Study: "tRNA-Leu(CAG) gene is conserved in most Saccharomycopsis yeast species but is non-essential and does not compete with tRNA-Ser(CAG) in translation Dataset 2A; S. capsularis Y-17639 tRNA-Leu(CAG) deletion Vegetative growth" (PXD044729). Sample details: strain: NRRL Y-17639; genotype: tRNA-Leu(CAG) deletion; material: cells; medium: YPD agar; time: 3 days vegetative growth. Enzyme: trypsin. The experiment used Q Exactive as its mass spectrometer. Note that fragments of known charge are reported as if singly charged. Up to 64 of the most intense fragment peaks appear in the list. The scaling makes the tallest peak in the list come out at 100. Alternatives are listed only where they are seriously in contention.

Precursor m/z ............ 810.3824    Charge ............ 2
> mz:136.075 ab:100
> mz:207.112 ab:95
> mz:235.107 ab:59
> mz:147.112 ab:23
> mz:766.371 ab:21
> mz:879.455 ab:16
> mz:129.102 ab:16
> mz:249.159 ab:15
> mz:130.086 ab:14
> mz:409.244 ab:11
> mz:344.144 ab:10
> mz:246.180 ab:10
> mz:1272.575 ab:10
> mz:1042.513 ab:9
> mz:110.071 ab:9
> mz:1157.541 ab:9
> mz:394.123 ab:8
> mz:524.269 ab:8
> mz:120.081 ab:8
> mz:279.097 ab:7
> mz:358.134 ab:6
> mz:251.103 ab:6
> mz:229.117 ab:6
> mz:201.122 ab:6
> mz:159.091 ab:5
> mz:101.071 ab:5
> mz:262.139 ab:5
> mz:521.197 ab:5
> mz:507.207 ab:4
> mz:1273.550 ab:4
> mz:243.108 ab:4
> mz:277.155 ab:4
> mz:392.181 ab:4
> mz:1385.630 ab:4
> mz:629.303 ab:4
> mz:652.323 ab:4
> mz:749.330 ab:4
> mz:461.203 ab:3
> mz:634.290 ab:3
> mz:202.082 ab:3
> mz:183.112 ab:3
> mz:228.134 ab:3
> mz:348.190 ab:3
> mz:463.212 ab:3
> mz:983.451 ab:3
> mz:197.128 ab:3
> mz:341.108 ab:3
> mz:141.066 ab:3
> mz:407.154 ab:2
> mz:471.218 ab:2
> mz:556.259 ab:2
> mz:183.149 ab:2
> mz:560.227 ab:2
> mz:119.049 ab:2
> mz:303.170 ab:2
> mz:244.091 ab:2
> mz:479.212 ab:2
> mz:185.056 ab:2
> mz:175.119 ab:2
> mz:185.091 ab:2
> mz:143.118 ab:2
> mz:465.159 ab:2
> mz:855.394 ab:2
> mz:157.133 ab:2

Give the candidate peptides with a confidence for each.
AYIDDYLNQDYVK (99%)

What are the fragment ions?
136.075	immonium Y
207.112	a2
235.107	b2
147.112	y1
766.371	y6
879.455	y7
129.102	y1-H2O
249.159	int(YI-CO)
130.086	y1-NH3
409.244	y3
344.144	int(IDD)
246.180	y2
1272.575	y10
1042.513	y8
1157.541	y9
394.123	int(DDY)
524.269	y4
279.097	int(DY)
358.134	int(NQD)
251.103	int(DY-CO)
229.117	int(ID)
201.122	int(ID-CO)
101.071	immonium Q
521.197	int(NQDY)
507.207	int(YIDD)
243.108	int(NQ)
277.155	int(YI)
392.181	int(YID)
652.323	y5
228.134	int(LN)
348.190	b3
463.212	b4
407.154	int(QDY)
471.218	int(LNQD)
244.091	int(QD)

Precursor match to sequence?
With a calculated m/z of 810.3830, the error comes to -0.8 ppm.

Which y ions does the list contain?
y1, y2, y3, y4, y5, y6, y7, y8, y9 and y10.